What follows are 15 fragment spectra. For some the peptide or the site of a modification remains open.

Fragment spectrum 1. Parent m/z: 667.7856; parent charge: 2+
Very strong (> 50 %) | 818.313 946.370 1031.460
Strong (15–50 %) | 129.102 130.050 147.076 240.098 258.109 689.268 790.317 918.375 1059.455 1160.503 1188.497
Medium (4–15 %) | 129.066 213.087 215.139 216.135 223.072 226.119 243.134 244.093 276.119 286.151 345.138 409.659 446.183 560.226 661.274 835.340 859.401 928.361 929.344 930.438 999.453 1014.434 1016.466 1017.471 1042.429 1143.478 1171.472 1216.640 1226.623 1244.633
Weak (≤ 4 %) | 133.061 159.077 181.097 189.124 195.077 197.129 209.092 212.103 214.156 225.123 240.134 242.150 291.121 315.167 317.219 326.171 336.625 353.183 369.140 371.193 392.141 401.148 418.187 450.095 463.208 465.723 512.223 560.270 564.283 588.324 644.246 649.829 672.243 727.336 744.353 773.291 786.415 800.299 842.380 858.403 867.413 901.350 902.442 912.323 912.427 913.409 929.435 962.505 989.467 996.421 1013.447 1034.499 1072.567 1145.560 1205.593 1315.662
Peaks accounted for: 147.076 y1, 276.119 y2, 286.151 b2, 446.183 b3, 560.226 b4, 689.268 b5, 345.138 b5++, 818.313 b6, 409.659 b6++, 946.370 b7, 1059.455 b8, 1188.497 b9, 129.066 y1-H2O, 130.050 y1-NH3, 258.109 y2-H2O, 371.193 y3-H2O, 672.243 b5-NH3, 336.625 b5-NH3++, 800.299 b6-H2O, 401.148 b6-NH3++, 928.361 b7-H2O, 929.344 b7-NH3, 1042.429 b8-NH3, 1171.472 b9-NH3, 418.187 a3, 661.274 a5, 790.317 a6, 918.375 a7, 1031.460 a8, 1160.503 a9, 214.156 QL-CO internal, 215.139 LE-CO internal, 225.123 LE-H2O internal, 242.150 QL internal, 243.134 LE internal, 244.093 NE internal
First choice: REC[Carbamidomethyl]NEEQLEQ
Confidence in the match: very high
Elemental formula: C51H83N17O23S
Matched intensity: 71%

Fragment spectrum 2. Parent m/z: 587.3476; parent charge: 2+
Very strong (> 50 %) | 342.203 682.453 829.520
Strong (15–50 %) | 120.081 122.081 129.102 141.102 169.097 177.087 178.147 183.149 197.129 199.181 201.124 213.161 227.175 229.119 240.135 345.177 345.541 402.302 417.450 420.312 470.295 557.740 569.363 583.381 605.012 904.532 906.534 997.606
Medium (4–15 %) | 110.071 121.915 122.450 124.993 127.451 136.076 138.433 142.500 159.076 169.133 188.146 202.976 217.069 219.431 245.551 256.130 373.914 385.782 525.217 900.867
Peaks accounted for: 177.087 y2, 345.177 y4, 470.295 b4, 583.381 b5, 682.453 b6, 829.520 b7, 997.606 b9, 159.076 y2-H2O, 240.135 PAA internal, 342.203 LLD internal, 120.081 Imm-F
First choice: KLLDIVFPAAS
Confidence in the match: very high
Elemental formula: C56H92N12O15
Matched intensity: 37%

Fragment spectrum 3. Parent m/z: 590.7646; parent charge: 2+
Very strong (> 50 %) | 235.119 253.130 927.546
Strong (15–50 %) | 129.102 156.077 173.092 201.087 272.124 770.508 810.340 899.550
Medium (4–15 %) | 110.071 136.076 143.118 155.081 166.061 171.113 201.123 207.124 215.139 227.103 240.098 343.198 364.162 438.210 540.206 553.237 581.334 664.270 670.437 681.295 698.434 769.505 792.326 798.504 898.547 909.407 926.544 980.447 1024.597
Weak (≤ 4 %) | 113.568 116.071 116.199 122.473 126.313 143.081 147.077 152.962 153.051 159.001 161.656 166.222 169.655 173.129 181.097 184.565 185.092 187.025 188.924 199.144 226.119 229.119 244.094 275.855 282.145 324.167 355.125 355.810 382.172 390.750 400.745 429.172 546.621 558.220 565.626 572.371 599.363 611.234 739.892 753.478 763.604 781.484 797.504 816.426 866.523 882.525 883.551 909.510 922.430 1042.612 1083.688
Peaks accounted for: 156.077 y1, 253.130 y2, 324.167 y3, 438.210 y4, 553.237 y5, 681.295 y6, 810.340 y7, 909.407 y8, 980.447 y9, 201.087 b2, 272.124 b3, 235.119 y2-H2O, 664.270 y6-NH3, 792.326 y7-H2O, 173.092 a2, 143.118 AV-CO internal, 171.113 AV internal, 201.123 VE-CO internal, 229.119 VE internal, 244.094 QD internal, 429.172 QDNA internal, 110.071 Imm-H
First choice: AEAVEQDNAPH
Confidence in the match: very high
Elemental formula: C48H73N15O20
Matched intensity: 53%

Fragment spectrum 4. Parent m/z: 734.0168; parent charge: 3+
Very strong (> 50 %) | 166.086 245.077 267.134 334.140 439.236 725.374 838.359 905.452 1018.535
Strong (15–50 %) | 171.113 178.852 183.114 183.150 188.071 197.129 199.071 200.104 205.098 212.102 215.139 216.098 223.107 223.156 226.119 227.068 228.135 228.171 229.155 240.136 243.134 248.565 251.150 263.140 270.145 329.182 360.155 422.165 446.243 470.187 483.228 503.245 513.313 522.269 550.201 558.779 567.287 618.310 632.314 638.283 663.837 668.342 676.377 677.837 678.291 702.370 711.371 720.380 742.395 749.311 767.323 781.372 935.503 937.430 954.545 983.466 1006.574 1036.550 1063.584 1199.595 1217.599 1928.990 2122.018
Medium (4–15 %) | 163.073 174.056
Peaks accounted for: 166.086 y1, 638.283 y5, 767.323 y6, 838.359 y7, 937.430 y8, 228.171 b2, 905.452 b7, 1018.535 b8, 567.287 b9++, 781.372 b13++, 749.311 y6-H2O, 954.545 b8-CH4SO, 558.779 b9-NH3++, 550.201 C[Carbamidomethyl]M[Oxidation]EL internal
First choice: VKKC[Carbamidomethyl]M[Oxidation]ELIDEVAEDKDNF with an M+1 precursor
Confidence in the match: very high
Elemental formula: C93H151N23O34S2
Matched intensity: 27%

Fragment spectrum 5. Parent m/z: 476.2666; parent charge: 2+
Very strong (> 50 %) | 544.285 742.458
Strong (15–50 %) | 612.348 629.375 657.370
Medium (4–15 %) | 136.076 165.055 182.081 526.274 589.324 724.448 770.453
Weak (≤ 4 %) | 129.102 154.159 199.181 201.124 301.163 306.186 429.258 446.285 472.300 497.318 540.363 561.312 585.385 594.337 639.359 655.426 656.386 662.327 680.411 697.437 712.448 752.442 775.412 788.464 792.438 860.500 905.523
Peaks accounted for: 182.081 y1, 301.163 b3, 429.258 b4, 544.285 b5, 657.370 b6, 770.453 b7, 526.274 b5-H2O, 639.359 b6-H2O, 752.442 b7-H2O, 629.375 a6, 742.458 a7, 136.076 Imm-Y
First choice: SGRKDILY
Confidence in the match: very high
Elemental formula: C42H70N12O13
Matched intensity: 80%

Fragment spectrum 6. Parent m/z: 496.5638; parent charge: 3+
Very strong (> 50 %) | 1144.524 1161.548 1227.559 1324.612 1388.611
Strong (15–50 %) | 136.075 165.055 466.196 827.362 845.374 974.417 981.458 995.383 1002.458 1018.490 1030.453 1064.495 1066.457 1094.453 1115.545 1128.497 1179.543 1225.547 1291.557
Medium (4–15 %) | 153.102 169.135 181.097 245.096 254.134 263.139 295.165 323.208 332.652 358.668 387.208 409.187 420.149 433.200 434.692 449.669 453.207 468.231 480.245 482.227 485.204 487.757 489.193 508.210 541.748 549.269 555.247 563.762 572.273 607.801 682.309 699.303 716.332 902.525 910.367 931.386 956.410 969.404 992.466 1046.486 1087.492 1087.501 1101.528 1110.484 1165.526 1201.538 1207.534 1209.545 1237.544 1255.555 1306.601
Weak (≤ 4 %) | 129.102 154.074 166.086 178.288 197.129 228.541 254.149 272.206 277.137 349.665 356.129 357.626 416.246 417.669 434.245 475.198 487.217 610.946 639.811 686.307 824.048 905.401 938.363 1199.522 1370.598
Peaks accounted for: 295.165 y2, 845.374 y7, 974.417 y8, 1087.501 y9, 1144.524 y10, 1291.557 y11, 1388.611 y12, 197.129 b2, 938.363 b8, 1094.453 b10, 1306.601 b12, 827.362 y7-H2O, 956.410 y8-H2O, 1227.559 y11-CH4SO, 1324.612 y12-CH4SO, 1370.598 y12-H2O, 1030.453 b10-CH4SO, 169.135 a2, 910.367 a8, 1066.457 a10, 136.075 Imm-Y
First choice: VPM[Oxidation]GIEEQVGVIY, carrying a calcium ion in place of two protons (+37.947 Da) at an undetermined site
Confidence in the match: high

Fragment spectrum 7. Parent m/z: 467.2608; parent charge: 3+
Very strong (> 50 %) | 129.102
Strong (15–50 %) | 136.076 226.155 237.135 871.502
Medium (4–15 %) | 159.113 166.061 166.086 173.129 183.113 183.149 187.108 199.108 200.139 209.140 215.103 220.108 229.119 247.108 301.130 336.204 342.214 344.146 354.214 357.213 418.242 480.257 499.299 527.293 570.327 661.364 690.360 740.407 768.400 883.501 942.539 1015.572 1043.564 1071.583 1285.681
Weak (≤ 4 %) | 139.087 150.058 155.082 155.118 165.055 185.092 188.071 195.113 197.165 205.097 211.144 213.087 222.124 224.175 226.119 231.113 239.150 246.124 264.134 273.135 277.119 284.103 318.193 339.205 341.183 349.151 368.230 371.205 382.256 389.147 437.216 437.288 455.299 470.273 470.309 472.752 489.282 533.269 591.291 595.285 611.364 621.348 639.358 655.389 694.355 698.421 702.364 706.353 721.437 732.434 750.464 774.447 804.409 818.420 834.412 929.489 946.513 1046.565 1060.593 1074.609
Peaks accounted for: 418.242 y3, 533.269 y4, 661.364 y5, 774.447 y6, 871.502 y7, 942.539 y8, 1071.583 y9, 1285.681 y11, 229.119 b2, 527.293 y9-H2O++
First choice: IDVEAPIKDKRD with an M+1 precursor
Confidence in the match: high
Elemental formula: C60H103N17O21
Matched intensity: 15%

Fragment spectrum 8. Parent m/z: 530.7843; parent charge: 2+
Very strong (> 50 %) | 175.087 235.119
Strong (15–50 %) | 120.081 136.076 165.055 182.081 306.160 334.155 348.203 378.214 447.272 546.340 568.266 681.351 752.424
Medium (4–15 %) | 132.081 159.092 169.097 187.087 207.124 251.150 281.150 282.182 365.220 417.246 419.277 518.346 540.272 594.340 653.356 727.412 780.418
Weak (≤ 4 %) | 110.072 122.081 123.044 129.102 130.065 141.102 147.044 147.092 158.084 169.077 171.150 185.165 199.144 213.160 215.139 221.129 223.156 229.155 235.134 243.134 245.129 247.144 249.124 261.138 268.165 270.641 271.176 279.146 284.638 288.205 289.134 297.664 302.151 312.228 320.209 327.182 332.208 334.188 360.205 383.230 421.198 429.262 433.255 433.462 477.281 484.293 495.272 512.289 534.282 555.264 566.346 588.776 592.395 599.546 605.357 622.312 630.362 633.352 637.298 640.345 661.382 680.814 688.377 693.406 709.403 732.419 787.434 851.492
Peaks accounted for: 182.081 y1, 281.150 y2, 630.362 y5, 727.412 y6, 334.155 b2, 568.266 b4, 284.638 b4++, 681.351 b5, 780.418 b6, 306.160 a2, 540.272 a4, 653.356 a5, 752.424 a6, 312.228 LVV internal, 348.203 PHL internal, 421.198 WPH internal, 447.272 PHLV internal, 534.282 WPHL internal, 546.340 PHLVV internal, 110.072 Imm-H, 120.081 Imm-F, 136.076 Imm-Y, 159.092 Imm-W
First choice: FWPHLVVY
Confidence in the match: very high
Elemental formula: C56H73N11O10
Matched intensity: 48%

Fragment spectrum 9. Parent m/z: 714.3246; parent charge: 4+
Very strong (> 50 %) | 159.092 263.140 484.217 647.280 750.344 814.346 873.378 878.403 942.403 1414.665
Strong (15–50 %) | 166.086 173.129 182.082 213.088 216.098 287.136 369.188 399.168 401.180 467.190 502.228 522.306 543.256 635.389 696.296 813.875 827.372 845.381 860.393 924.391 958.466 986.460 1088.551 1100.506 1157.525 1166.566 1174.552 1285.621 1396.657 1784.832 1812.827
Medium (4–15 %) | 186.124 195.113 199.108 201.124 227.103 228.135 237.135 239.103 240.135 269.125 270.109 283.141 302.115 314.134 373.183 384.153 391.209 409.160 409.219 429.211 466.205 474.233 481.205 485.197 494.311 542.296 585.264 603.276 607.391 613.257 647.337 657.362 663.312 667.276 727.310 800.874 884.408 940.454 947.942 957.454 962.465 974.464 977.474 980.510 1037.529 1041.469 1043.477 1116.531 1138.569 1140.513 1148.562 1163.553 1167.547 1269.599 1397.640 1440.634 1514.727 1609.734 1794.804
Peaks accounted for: 166.086 y1, 727.310 y5, 814.346 y6, 942.403 y7, 1041.469 y8, 585.264 y14+++, 369.188 b3, 484.217 b4, 647.280 b5, 873.378 b7, 986.460 b8, 1100.506 b9, 1157.525 b10, 1285.621 b11, 429.211 b11+++, 1414.665 b12, 813.875 b14++, 1812.827 b15, 663.312 y5-CH4SO, 750.344 y6-CH4SO, 878.403 y7-CH4SO, 924.391 y7-H2O, 977.474 y8-CH4SO, 1163.553 y9-CH4SO, 237.135 b2-NH3, 466.205 b4-H2O, 467.190 b4-NH3, 1396.657 b12-H2O, 1397.640 b12-NH3, 1794.804 b15-H2O, 947.942 b16-NH3++, 845.381 a7, 958.466 a8, 1784.832 a15, 186.124 GK internal, 199.108 PE-CO internal, 213.088 PD internal, 216.098 QS internal, 227.103 PE internal, 228.135 LN internal, 302.115 DW internal, 373.183 SER internal, 399.168 PDW internal, 401.180 DWV internal, 502.228 SERE internal, 159.092 Imm-W
First choice: RPDDYPELNGKEPDWVQSEREM[Oxidation]F with an M+1 precursor
Confidence in the match: very high
Elemental formula: C124H181N33O43S
Matched intensity: 66%

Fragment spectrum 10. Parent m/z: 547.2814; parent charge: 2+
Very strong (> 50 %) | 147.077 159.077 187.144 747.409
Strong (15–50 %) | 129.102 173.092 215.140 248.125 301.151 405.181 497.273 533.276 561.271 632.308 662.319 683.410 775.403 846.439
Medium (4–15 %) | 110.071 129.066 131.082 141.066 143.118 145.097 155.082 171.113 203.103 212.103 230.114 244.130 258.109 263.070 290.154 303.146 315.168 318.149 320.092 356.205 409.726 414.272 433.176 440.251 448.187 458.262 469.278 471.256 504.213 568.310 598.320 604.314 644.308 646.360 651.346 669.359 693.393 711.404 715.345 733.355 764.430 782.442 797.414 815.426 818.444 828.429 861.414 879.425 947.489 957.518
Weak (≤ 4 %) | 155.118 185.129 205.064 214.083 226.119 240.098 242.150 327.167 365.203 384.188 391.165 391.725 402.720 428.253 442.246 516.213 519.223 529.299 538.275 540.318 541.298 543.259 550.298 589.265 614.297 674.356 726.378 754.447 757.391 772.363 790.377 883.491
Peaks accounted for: 147.077 y2, 248.125 y3, 879.425 y9, 215.140 b2, 458.262 b4, 662.319 b6, 775.403 b7, 846.439 b8, 947.489 b9, 129.066 y2-H2O, 230.114 y3-H2O, 301.151 y4-H2O, 471.256 y6-H2O, 815.426 y9-CH4SO, 861.414 y9-H2O, 440.251 b4-H2O, 541.298 b5-CH4SO, 598.320 b6-CH4SO, 644.308 b6-H2O, 711.404 b7-CH4SO, 757.391 b7-H2O, 782.442 b8-CH4SO, 828.429 b8-H2O, 883.491 b9-CH4SO, 187.144 a2, 747.409 a7, 818.444 a8, 538.275 precursor-H2O++, 242.150 GIA internal, 318.149 M[Oxidation]GI internal, 320.092 DM[Oxidation]G internal, 391.165 KDM[Oxidation] internal, 433.176 DM[Oxidation]GI internal, 448.187 KDM[Oxidation]G internal
First choice: TLKDM[Oxidation]GIATGA
Confidence in the match: high
Elemental formula: C45H80N12O17S
Matched intensity: 51%

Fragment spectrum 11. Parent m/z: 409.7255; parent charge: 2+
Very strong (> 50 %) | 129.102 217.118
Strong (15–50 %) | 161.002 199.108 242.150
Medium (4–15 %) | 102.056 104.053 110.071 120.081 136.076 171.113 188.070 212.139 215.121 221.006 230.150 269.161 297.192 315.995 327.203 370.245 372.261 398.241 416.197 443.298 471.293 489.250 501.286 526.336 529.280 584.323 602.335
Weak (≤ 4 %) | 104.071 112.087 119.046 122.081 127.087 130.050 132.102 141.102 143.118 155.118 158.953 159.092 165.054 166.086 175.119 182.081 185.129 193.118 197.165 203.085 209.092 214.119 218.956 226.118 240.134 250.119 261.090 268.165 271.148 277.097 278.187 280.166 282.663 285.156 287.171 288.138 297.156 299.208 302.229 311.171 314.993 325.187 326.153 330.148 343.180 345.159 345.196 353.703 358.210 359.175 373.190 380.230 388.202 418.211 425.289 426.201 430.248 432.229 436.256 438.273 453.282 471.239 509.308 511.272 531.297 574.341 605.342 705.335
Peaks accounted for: 217.118 y2, 230.150 b2, 287.171 b3, 471.293 b5, 602.335 b6, 102.056 y1-H2O, 199.108 y2-H2O, 330.148 y3-H2O, 212.139 b2-H2O, 269.161 b3-H2O, 453.282 b5-H2O, 584.323 b6-H2O, 443.298 a5, 574.341 a6, 242.150 GIA internal, 299.208 KGI internal, 370.245 KGIA internal, 373.190 GIAM internal, 104.053 Imm-M
First choice: TKGIAMPT
Confidence in the match: high
Elemental formula: C35H63N9O11S
Matched intensity: 43%

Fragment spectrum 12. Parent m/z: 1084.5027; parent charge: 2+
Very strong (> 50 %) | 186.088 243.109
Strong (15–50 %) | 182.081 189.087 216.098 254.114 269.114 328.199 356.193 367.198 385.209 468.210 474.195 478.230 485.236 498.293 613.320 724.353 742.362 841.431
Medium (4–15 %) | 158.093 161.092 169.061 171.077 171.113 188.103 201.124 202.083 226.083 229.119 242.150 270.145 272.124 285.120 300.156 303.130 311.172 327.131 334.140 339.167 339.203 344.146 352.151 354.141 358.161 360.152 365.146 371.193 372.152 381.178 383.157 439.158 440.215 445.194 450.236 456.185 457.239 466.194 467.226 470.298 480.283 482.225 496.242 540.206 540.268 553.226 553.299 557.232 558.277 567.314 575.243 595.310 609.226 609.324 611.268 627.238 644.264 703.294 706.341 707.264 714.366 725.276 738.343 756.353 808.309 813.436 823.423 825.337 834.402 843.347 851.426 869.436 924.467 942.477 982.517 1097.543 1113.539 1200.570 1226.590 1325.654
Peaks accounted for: 182.081 y1, 269.114 y2, 843.347 y8, 186.088 b2, 243.109 b3, 356.193 b4, 485.236 b5, 756.353 b8, 869.436 b9, 982.517 b10, 1097.543 b11, 1226.590 b12, 1325.654 b13, 352.151 y3-H2O, 466.194 y4-H2O, 553.226 y5-H2O, 725.276 y7-NH3, 825.337 y8-H2O, 169.061 b2-NH3, 226.083 b3-NH3, 339.167 b4-NH3, 467.226 b5-H2O, 468.210 b5-NH3, 738.343 b8-H2O, 851.426 b9-H2O, 158.093 a2, 328.199 a4, 457.239 a5, 242.150 AGL internal, 254.114 PSS-H2O internal, 272.124 PSS internal, 285.120 SNT-H2O internal, 300.156 GLE internal, 303.130 SNT internal, 344.146 DEV internal, 358.161 IDE internal, 360.152 TGNS internal, 371.193 AGLE internal, 385.209 PSSI internal, 445.194 DEVT internal, 498.293 PSSII internal, 613.320 PSSIID internal
First choice: NAGLEPSSIIDEVTGNSNTSY
Confidence in the match: very high
Elemental formula: C90H142N24O38
Matched intensity: 55%

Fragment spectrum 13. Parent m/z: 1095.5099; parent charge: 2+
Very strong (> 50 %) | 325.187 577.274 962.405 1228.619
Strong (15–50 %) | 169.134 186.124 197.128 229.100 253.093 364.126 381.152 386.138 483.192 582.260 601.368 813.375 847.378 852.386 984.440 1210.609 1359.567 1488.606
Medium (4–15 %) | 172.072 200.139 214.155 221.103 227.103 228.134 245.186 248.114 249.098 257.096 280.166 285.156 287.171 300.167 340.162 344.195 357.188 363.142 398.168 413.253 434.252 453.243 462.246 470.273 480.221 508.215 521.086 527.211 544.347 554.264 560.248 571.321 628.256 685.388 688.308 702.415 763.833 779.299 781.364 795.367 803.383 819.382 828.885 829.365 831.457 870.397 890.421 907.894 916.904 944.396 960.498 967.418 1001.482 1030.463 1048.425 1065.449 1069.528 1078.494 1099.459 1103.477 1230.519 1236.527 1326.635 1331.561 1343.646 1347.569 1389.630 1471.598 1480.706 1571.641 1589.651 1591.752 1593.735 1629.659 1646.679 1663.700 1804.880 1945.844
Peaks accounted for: 245.186 y2, 544.347 y5, 601.368 y6, 702.415 y7, 831.457 y8, 960.498 y9, 1228.619 y12, 1343.646 y13, 1480.706 y14, 1804.880 y17, 257.096 b2, 386.138 b3, 483.192 b4, 582.260 b5, 847.378 b7, 962.405 b8, 1230.519 b11, 1359.567 b12, 1488.606 b13, 1589.651 b14, 1646.679 b15, 1945.844 b18, 685.388 y7-NH3, 1210.609 y12-H2O, 829.365 b7-H2O, 944.396 b8-H2O, 1099.459 b10-NH3, 1571.641 b14-H2O, 1629.659 b15-NH3, 907.894 b17-NH3++, 229.100 a2, 554.264 a5, 819.382 a7, 169.134 PV-CO internal, 172.072 GN internal, 186.124 GK internal, 197.128 PV internal, 200.139 VQ-CO internal, 227.103 EP internal, 228.134 VQ internal, 253.093 HD internal, 285.156 GNL internal, 287.171 TGK internal, 300.167 KGN internal, 325.187 PVQ internal, 344.195 TGKG internal, 357.188 GKGN internal, 381.152 QHD internal, 398.168 PGNE internal, 413.253 KGNL internal, 462.246 PVQH internal, 480.221 VQHD internal, 527.211 PGNEE internal, 577.274 PVQHD internal, 628.256 PGNEET internal
First choice: C[Pyro-carbamidomethyl]IEPVQHDPGNEETGKGNLL
Confidence in the match: moderate

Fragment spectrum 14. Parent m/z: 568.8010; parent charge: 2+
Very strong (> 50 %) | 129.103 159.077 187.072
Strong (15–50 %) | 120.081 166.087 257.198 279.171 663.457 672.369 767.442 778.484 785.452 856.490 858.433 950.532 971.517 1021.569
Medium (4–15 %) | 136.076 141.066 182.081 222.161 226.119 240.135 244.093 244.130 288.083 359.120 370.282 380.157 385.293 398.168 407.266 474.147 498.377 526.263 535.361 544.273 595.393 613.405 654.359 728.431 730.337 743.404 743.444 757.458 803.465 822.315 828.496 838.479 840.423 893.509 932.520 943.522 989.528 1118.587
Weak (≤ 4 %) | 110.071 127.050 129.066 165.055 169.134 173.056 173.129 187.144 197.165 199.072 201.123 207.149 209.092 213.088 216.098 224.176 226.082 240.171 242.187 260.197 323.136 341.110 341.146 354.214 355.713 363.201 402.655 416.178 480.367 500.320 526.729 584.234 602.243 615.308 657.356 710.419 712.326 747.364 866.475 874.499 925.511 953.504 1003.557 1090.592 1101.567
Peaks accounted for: 166.087 y1, 279.171 y2, 407.266 y3, 535.361 y4, 663.457 y5, 778.484 y6, 893.509 y7, 950.532 y8, 1021.569 y9, 187.072 b2, 244.093 b3, 359.120 b4, 474.147 b5, 602.243 b6, 730.337 b7, 858.433 b8, 971.517 b9, 932.520 y8-H2O, 1003.557 y9-H2O, 226.082 b3-H2O, 341.110 b4-H2O, 584.234 b6-H2O, 712.326 b7-H2O, 840.423 b8-H2O, 953.504 b9-H2O, 159.077 a2, 216.098 a3, 943.522 a9, 129.066 AG internal, 173.056 GD internal, 242.187 KL internal, 244.130 DK internal, 257.198 KK internal, 288.083 GDD internal, 370.282 KKL internal, 385.293 KKK internal, 416.178 GDDK internal, 498.377 KKKL internal, 500.320 DKKK internal, 120.081 Imm-F
First choice: DAGDDKKKLF
Confidence in the match: very high
Elemental formula: C50H81N13O17
Matched intensity: 59%

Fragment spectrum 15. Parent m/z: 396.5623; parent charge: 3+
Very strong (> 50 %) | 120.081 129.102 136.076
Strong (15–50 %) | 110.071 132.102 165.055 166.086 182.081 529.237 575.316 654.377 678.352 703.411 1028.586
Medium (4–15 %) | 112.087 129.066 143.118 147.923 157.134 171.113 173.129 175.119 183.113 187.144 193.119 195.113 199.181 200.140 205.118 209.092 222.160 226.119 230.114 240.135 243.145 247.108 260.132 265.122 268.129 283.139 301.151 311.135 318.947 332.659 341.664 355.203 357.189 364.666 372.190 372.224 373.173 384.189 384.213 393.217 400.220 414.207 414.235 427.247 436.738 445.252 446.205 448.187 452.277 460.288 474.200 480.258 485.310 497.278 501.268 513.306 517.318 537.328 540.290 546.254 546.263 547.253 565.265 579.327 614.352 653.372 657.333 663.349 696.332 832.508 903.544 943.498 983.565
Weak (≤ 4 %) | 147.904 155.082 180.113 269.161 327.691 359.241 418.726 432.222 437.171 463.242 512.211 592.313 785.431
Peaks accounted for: 132.102 y1, 357.189 b3, 414.207 b4, 529.237 b5, 265.122 b5++, 657.333 b6, 785.431 b7, 393.217 b7++, 436.738 b8++, 943.498 b9, 512.211 b5-NH3, 384.213 b7-H2O++, 463.242 b9-H2O++, 112.087 Imm-R-NH3
First choice: RAEGDKKSAIL
Confidence in the match: high
Elemental formula: C50H90N16O17
Matched intensity: 11%

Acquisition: Origin (species): Caenorhabditis elegans. The proteins underwent chymotrypsin digestion.